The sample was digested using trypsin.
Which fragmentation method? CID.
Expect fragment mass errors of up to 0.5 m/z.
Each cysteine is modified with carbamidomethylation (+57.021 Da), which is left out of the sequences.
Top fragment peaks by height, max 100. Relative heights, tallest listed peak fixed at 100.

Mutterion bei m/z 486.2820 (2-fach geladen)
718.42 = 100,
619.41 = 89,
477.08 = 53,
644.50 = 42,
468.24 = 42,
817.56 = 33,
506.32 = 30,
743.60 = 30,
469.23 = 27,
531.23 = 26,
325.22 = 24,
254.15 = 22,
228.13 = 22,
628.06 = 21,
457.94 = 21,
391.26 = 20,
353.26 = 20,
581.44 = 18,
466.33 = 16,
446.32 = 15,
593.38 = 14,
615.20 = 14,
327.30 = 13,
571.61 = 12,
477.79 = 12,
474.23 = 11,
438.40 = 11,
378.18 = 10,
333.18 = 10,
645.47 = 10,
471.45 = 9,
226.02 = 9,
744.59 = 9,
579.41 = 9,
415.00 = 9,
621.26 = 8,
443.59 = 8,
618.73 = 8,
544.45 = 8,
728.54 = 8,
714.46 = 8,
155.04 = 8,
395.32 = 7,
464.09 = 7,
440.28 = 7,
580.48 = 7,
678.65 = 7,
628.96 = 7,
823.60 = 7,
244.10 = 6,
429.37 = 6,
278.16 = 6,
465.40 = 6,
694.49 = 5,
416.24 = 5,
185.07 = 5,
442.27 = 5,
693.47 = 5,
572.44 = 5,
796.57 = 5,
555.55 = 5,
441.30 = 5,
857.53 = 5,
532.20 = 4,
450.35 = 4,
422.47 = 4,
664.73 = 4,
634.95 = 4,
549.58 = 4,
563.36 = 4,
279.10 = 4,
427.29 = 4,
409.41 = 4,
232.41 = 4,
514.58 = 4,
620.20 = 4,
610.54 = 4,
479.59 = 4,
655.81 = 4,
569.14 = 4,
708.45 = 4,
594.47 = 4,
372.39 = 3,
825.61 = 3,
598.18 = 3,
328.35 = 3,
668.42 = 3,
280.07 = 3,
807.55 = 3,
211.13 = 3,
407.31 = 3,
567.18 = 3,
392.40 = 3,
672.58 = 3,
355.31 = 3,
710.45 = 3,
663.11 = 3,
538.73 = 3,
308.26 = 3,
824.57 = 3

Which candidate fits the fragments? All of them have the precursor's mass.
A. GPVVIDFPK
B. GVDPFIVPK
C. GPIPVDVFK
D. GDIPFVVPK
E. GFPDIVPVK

It is A, GPVVIDFPK. Count the b and y ions that match: 15 for A, 5 for B, 9 for C, 6 for D and 6 for E.

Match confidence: 99%
Matched peaks: 155.04 [b2], 254.15 [b3], 325.22 [a4], 353.26 [b4], 391.26 [y3], 392.40 [y3 M+1], 457.94 [y8²⁺], 466.33 [b5], 477.08 [parent-H2O²⁺], 506.32 [y4], 563.36 [b6-H2O], 581.44 [b6], 619.41 [y5], 710.45 [b7-H2O], 718.42 [y6], 728.54 [b7], 807.55 [b8-H2O], 817.56 [y7]